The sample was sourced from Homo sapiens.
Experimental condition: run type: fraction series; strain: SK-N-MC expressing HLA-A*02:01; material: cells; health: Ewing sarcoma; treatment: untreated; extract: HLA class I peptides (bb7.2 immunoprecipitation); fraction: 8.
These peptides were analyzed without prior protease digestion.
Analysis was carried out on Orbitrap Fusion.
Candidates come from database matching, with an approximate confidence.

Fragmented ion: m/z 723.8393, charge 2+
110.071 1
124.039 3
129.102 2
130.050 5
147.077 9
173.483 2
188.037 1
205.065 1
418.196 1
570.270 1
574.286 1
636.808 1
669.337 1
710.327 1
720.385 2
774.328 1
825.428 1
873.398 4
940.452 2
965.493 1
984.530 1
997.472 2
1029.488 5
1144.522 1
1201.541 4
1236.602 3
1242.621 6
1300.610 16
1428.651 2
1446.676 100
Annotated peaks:
imm(H): 110.071
y1-NH3: 130.050
y1: 147.077
b2: 205.065
y4: 418.196
internal PTSHF: 570.270
y6: 574.286
internal PTSHFV: 669.337
b7-CH4SO: 710.327
b7: 774.328
b8: 873.398
y9-NH3: 940.452
b10-CH4SO: 965.493
b10: 1029.488
b11: 1144.522
b12: 1201.541
b13-CH4SO: 1236.602
y12: 1242.621
b13: 1300.610
prec: 1446.676
Best hit: GM(ox)PTSHFVGVDGVQ (confident)
Modifications: oxidation on M2; Formula: C62H95N17O21S; Error: +2.2 ppm; Bonds covered: 7 of 13; Taxon: Homo sapiens; Precursor neutral mass: 1445.664 Da; Stretches of unproven order: G1-M2, P3-F7, G9-V10